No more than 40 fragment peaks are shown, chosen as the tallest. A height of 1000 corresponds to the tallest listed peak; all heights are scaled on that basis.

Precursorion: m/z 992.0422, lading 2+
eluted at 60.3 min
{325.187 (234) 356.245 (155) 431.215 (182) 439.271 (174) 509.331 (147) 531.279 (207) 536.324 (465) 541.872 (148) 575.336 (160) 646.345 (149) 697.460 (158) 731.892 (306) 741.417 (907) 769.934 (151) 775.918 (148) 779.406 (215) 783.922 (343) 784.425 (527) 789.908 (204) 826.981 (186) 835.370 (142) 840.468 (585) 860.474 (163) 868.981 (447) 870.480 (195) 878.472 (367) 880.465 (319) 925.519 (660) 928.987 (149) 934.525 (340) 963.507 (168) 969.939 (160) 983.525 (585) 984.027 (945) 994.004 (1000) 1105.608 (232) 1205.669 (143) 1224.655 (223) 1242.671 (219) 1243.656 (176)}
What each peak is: 325.187 -> PLN internal | 531.279 -> y_5+ | 536.324 -> b_4+ | 741.417 -> y_7+ | 779.406 -> b_6+ | 783.922 -> b_13++ | 784.425 -> b_13++ 13C | 840.468 -> b_14++ | 860.474 -> y_8-H2O+ | 868.981 -> b_15++ | 878.472 -> y_8+ | 880.465 -> b_7+ | 925.519 -> b_16++ | 983.525 -> precursor-NH3++ | 984.027 -> precursor-NH3++ 13C | 1105.608 -> b_9+ | 1224.655 -> b_10-H2O+ | 1242.671 -> b_10+
Potential peptides:
1. KFFLNETPKHPLNLGLD | 0.99
Modifications: none
Calculated mass: 1982.0625 Da
Share of listed intensity explained: 62%
Cleavages seen: 10 of 16
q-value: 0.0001

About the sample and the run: The sample was sourced from Adineta vaga. The sample: material: whole animal soluble protein extract. Digestion: trypsin. Which instrument? timsTOF Pro.